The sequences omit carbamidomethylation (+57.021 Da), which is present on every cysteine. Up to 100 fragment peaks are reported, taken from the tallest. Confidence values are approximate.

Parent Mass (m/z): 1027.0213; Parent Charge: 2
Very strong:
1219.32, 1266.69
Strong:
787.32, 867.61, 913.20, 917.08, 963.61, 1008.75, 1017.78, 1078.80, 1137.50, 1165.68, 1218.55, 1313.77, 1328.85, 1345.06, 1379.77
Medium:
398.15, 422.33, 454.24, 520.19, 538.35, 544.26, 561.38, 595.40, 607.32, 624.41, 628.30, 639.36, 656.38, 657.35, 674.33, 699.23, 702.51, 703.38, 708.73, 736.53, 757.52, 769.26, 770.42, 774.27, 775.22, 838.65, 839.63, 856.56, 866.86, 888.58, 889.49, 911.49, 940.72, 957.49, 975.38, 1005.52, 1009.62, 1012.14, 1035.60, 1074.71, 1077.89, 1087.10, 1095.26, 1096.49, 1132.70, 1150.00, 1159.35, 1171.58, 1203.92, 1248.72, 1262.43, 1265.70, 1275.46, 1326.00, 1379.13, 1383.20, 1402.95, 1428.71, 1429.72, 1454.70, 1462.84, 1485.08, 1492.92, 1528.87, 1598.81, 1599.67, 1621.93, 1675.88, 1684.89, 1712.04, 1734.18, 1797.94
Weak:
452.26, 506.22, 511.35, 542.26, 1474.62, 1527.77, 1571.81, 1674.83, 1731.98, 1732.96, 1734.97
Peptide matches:
1. YGPNELITSDFNGYLITK[+8.0142] 99%
Molecular formula: C88[13C]6H141N19[15N]2O30 | Calculated mass: 2052.0295 Da | Precursor error: -0.7 ppm | Intensity explained: 33% | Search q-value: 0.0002 | Protein match: Glycosyl transferase, group 1 family protein (NWMN_0527, A0A0H3KB58) | Protein's organism: Staphylococcus aureus | Measured neutral mass: 2052.028 Da | Stretches of unproven order: Y1-G2, P3-N4, F11-N12, G13-Y14, T17-K18
Fragment assignments:
544.26 b5-NH3
561.38 b5
656.38 b6-H2O
674.33 b6
702.51 y6
787.32 b7
888.58 b8
917.08 y16++
957.49 b9-H2O
963.61 y8
975.38 b9
1078.80 y9
1165.68 y10
1248.72 y11-H2O
1266.69 y11
1379.77 y12
1492.92 y13
1571.81 b14
1621.93 y14
1684.89 b15
1797.94 b16

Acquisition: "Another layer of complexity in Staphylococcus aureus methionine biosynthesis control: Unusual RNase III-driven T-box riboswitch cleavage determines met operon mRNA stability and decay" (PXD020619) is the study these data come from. The sample was obtained from Staphylococcus aureus subsp. aureus str. Newman. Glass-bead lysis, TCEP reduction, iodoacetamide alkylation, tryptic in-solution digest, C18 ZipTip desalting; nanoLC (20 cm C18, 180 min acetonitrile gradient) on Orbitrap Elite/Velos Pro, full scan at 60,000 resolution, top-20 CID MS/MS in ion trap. Sample conditions: strain: Newman; material: cells; medium: chemically defined medium without methionine; treatment: methionine addition after methionine deprivation; dose: 10 mM methionine. Protein digestion was performed with trypsin. MS2 resolution: low (0.5 m/z tolerance).